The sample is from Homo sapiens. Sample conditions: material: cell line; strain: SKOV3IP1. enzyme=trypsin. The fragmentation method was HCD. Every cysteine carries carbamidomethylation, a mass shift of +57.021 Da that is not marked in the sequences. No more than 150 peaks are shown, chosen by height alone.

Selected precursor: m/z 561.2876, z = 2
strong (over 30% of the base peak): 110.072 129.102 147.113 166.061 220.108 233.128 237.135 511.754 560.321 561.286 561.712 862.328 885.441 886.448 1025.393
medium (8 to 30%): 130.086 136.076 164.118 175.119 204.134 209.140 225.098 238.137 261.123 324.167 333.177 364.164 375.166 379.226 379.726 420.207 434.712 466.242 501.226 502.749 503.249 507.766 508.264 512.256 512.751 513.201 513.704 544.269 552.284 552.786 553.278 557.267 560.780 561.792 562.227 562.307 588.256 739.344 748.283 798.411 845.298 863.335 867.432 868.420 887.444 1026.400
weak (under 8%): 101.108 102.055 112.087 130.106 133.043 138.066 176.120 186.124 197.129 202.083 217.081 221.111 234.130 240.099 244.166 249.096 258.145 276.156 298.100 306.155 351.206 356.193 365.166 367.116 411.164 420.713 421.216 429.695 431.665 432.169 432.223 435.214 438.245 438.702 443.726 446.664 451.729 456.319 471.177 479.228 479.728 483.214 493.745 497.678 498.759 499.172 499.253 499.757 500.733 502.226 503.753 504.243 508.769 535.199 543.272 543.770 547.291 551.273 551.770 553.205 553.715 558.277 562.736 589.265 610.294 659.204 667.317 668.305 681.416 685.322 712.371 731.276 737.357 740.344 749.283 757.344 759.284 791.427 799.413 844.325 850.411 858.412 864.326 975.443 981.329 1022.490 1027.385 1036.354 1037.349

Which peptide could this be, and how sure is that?
VHSLQHSGEK
P(correct): 99%

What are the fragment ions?
147.113 is y1 +K, 276.156 is y2 +E, 333.177 is y3 +G, 420.207 is y4 +S, 557.267 is y5 +H, 685.322 is y6 +Q, 798.411 is y7 +L, 885.441 is y8 +S, 1022.490 is y9 +H, 511.754 is y9^2+, 237.135 is b2 +VH, 324.167 is b3 +S, 129.102 is y1-H2O, 130.086 is y1-NH3, 258.145 is y2-H2O, 667.317 is y6-H2O, 668.305 is y6-NH3, 867.432 is y8-H2O, 868.420 is y8-NH3, 434.712 is y8-NH3^2+, 502.749 is y9-H2O^2+, 306.155 is b3-H2O, 479.228 is b9-H2O^2+, 209.140 is a2, 552.284 is precursor-H2O^2+, 561.286 is precursor^2+, 225.098 is internal-HS, 411.164 is internal-HSGE, 466.242 is internal-HSLQ, 101.108 is K immonium, 102.055 is E immonium, 110.072 is H immonium, 130.106 is y1-H2O isotope, 238.137 is b2 isotope, 435.214 is y8-NH3^2+ isotope, 479.728 is b9-H2O^2+ isotope, 503.249 is y9-H2O^2+ isotope, 503.753 is y9-H2O^2+ 2nd isotope, 512.256 is y9^2+ isotope, 552.786 is precursor-H2O^2+ isotope, 561.792 is precursor^2+ isotope, 799.413 is y7 isotope, 886.448 is y8 isotope, 887.444 is y8 2nd isotope
Apparently also in the isolation window: PYNCSHCGK, 2+, precursor 561.73. Ions: 204.134 is y2, 261.123 is b2, 364.164 is y3, 375.166 is b3, 501.226 is y4, 535.199 is b4, 588.256 is y5, 748.283 is y6, 759.284 is b6, 862.328 is y7, 1025.393 is y8